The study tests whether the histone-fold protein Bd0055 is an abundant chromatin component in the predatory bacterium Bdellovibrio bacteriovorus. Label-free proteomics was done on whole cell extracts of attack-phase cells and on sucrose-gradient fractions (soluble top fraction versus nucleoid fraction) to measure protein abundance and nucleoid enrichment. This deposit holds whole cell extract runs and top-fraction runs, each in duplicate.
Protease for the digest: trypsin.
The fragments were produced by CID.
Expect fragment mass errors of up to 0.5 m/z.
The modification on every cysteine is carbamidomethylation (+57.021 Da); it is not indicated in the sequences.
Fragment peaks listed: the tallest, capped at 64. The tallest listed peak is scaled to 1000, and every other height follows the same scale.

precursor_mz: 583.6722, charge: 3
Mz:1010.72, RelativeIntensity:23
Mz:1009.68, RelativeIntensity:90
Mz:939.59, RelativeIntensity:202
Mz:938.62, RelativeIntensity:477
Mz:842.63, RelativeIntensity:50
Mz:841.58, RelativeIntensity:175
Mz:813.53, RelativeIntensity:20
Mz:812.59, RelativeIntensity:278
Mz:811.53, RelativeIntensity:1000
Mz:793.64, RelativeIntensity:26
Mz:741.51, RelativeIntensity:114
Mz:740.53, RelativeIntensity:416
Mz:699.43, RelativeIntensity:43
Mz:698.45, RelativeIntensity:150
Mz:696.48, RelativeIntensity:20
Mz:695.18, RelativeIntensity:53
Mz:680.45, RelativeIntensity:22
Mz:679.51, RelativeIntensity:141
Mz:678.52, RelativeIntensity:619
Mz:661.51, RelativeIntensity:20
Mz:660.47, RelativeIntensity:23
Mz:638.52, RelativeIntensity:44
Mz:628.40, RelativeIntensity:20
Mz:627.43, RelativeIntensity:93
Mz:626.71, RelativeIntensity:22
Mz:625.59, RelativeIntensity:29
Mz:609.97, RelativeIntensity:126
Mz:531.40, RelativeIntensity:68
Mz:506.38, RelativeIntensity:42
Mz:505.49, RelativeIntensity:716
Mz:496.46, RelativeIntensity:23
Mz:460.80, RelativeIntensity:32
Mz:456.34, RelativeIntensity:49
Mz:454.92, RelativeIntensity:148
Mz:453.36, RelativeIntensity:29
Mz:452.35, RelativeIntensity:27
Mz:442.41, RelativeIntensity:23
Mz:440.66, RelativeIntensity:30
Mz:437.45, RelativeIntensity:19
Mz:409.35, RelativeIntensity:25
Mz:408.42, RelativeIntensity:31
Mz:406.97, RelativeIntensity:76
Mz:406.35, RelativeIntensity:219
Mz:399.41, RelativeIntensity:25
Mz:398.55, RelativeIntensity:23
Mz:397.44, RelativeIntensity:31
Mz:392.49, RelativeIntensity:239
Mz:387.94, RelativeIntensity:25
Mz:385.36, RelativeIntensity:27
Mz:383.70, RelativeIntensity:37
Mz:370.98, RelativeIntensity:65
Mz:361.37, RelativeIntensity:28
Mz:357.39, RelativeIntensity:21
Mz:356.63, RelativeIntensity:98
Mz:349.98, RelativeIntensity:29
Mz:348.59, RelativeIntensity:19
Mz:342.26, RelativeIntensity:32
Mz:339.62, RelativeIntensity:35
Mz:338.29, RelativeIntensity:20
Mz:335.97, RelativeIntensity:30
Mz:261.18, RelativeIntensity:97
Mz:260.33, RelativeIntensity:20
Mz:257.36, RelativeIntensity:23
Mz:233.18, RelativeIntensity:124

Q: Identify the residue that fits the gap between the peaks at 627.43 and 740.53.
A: Gap 113.10: leucine or isoleucine (L/I), residue mass 113.08.

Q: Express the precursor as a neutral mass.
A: 1747.995 Da, calculated as (m/z − 1.00728) × 3.

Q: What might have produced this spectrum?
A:
  DLRELIAPYFGLTLK, probability 99%

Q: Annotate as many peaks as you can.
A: y2 = 260.33, y3 = 361.37, y5 = 531.40, y6 = 678.52, y7 = 841.58, y8 = 938.62, y9 = 1009.68, y9++ = 505.49, b3 = 385.36, b5 = 627.43, b6 = 740.53, b7 = 811.53, b7++ = 406.35, b8++ = 454.92, b11++ = 638.52, b12++ = 695.18, y6-H2O = 660.47, b5 isotope = 628.40, y6 isotope = 679.51, b6 isotope = 741.51, b7 isotope = 812.59, y7 isotope = 842.63, y8 isotope = 939.59, y9 isotope = 1010.72

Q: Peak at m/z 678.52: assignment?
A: The identity of the m/z 678.52 peak is y6: the last 6 residues (FGLTLK), charge 1+.

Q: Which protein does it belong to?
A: Ubiquinone biosynthesis protein (AZI85_17015, A0A150WTF1, Bdellovibrio bacteriovorus), residues 298 to 312; it is shared, with other genes numbering 2.

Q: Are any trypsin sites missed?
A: missed=1; after R3.

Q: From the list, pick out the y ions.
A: y2, y3, y5, y6, y7, y8 and y9.